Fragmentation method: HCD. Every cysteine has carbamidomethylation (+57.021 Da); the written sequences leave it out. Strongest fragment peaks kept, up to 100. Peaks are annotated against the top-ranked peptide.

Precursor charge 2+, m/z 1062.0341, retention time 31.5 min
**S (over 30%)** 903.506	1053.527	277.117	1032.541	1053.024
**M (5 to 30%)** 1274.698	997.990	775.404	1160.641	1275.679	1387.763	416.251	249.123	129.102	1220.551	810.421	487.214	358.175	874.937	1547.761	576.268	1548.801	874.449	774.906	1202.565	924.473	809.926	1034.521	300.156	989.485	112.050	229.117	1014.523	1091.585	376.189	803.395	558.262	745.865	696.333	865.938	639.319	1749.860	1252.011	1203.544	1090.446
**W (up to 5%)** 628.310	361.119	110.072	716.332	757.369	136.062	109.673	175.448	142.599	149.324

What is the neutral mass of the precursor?
2122.054 Da, obtained as 2 × (m/z − 1.00728).

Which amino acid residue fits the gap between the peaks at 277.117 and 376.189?
A gap of 99.072 fits valine (V), residue mass 99.068.

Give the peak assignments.
y1-H2O	129.102
internal-VE	229.117
a2	249.123
b2	277.117
internal-VEA	300.156
b3-H2O	358.175
internal-EAC	361.119
b3	376.189
y4	416.251
b4-H2O	487.214
b5-H2O	558.262
b5	576.268
y14++	809.926
y15-NH3++	865.938
y15++	874.449
y8	903.506
y9-H2O	1014.523
y9	1032.541
precursor-H2O++	1053.024
precursor-NH3++	1053.527
y10	1160.641
b10-H2O	1202.565
b10-NH3	1203.544
b10	1220.551
y11	1274.698
y12	1387.763

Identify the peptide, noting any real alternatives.
EFVEACLNKEPSFRPTAK
Reliability: 99%

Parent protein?
Serine/threonine-protein kinase 24 (STK24, Q9Y6E0), residues 261 to 278.

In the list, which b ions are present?
b2, b3, b5 and b10.